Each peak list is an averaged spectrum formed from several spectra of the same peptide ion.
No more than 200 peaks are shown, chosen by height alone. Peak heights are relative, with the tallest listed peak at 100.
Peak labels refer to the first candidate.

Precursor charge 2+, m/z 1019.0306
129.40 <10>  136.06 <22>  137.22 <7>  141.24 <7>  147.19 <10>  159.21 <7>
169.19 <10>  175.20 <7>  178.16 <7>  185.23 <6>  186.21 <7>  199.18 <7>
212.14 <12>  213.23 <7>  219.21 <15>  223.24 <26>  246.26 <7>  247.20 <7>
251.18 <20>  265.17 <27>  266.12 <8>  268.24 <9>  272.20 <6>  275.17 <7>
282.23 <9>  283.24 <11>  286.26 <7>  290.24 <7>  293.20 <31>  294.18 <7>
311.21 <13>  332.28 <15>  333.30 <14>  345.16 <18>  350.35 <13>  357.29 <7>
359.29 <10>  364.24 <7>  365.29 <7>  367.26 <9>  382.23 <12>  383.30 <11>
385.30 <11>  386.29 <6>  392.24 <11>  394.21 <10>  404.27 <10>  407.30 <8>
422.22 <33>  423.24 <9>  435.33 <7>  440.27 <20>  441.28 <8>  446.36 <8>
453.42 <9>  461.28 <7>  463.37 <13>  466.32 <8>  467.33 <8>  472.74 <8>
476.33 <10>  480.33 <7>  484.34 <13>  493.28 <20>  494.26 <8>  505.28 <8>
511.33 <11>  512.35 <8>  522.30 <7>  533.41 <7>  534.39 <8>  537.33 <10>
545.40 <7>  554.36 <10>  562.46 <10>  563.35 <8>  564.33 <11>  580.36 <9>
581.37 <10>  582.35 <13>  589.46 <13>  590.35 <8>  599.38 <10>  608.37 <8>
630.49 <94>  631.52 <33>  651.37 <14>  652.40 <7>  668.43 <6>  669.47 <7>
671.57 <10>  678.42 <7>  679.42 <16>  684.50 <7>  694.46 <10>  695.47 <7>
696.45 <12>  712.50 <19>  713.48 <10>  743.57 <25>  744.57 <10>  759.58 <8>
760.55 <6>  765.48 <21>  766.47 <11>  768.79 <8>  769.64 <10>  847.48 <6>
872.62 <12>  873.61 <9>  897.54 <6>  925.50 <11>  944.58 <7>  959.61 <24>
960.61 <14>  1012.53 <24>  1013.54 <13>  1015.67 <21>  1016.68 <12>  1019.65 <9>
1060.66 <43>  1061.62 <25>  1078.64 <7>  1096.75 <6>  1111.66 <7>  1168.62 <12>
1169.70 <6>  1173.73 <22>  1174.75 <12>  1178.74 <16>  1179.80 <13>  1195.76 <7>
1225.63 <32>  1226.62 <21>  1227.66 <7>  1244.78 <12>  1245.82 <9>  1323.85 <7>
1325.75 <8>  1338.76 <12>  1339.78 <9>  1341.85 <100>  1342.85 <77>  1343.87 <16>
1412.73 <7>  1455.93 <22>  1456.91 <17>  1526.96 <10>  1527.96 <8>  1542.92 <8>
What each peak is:
imm(Y): 136.06
y1: 147.19
y2: 246.26
a2: 265.17
b2-H2O: 275.17
b2: 293.20
b3-H2O: 422.22
b3-H2O M+1: 423.24
b3: 440.27
b3 M+1: 441.28
y4: 446.36
y9²⁺: 480.33
b4-H2O: 493.28
b4-H2O M+1: 494.26
b4: 511.33
y5: 533.41
a5: 554.36
b5-H2O: 564.33
b5: 582.35
y6: 630.49
y6 M+1: 631.52
a6: 668.43
y13²⁺: 671.57
b6-H2O: 678.42
b6-NH3: 679.42
b6: 696.45
y7: 743.57
y7 M+1: 744.57
a7: 765.48
b8-NH3: 847.48
y8: 872.62
y9: 959.61
y9 M+1: 960.61
y10: 1060.66
y10 M+1: 1061.62
b10: 1078.64
y11: 1173.73
y11 M+1: 1174.75
y12: 1244.78
y12 M+1: 1245.82
y13-H2O: 1323.85
y13: 1341.85
y13 M+1: 1342.85
y14: 1455.93
y14 M+1: 1456.91
y15: 1526.96
y15 M+1: 1527.96
Proposed peptide: EYFAANPALTSELPSTVVK
Confidence: confident, 99%
Modifications: none
Calculated mass: 2036.0466 Da
Share of listed intensity explained: 47%
Bond coverage: 16 of 18
Residues whose order the peaks leave open: E1-Y2, T16-V17

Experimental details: The sample was sourced from Zea mays. How were the ions fragmented? By HCD. The fragment scans are low resolution (about ±0.5 m/z).